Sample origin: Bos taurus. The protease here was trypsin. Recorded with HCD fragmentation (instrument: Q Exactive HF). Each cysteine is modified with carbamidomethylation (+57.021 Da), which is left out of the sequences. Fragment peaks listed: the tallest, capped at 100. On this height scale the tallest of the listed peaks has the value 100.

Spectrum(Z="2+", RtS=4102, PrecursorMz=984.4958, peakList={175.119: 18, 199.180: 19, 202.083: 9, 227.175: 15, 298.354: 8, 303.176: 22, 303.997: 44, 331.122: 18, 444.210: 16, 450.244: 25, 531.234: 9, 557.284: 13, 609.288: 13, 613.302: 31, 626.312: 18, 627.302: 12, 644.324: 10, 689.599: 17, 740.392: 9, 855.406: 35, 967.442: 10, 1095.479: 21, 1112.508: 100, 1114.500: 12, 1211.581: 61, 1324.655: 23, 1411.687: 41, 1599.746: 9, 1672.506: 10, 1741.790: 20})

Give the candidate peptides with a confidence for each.
ILSNESLVQENQYFQR
Match probability: 99%

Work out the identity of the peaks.
y1	175.12
a2	199.18
int. SN	202.08
b2	227.18
y2	303.18
int. SNE	331.12
int. LSNE	444.21
y3	450.24
b5	557.28
y4	613.30
b6-H2O	626.31
b6-NH3	627.30
b6	644.32
b7-NH3	740.39
y6	855.41
y8-NH3	1095.48
y8	1112.51
y9	1211.58
y10	1324.66
y11	1411.69
y14	1741.79